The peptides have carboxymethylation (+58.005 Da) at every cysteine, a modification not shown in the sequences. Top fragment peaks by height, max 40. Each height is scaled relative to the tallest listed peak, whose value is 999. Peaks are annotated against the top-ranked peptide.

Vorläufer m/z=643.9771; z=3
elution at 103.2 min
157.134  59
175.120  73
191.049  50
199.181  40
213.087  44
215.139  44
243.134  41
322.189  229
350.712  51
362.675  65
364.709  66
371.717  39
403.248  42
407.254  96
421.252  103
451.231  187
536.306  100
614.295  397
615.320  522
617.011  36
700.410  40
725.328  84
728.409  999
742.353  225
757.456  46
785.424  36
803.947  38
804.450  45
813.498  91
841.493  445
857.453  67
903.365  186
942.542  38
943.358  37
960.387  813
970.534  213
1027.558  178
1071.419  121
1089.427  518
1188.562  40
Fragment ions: 175.120 y1 +R, 322.189 y2 +F, 451.231 y3 +E, 614.295 y4 +Y, 742.353 y5 +Q, 903.365 y6 +C, 960.387 y7 +G, 1089.427 y8 +E, 403.248 b3 +FRV, 615.320 b5 +PD, 728.409 b6 +L, 364.709 b6^2, 841.493 b7 +L, 421.252 b7^2, 970.534 b8 +E, 1027.558 b9 +G, 1188.562 b10 +C, 725.328 y5-NH3, 362.675 y5-H2O^2, 943.358 y7-NH3, 1071.419 y8-H2O, 700.410 a6, 813.498 a7, 942.542 a8, 213.087 int(PD), 215.139 int(LE-CO), 243.134 int(LE)
Shortlist:
#1 FRVPDLLEGCQYEFR (confident, 99%)
Monoisotopic mass: 1928.9091 Da
Error: +0.2 ppm
Share of listed intensity explained: 89%
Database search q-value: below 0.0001
Stretches of unproven order: F1-V3, P4-D5

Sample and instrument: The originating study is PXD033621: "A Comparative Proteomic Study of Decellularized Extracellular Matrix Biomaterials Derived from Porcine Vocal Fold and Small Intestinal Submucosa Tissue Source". organism=Sus scrofa. The sample: material: vocal fold; treatment: native (not decellularized). Cleaved with trypsin. These spectra were measured on Orbitrap Fusion.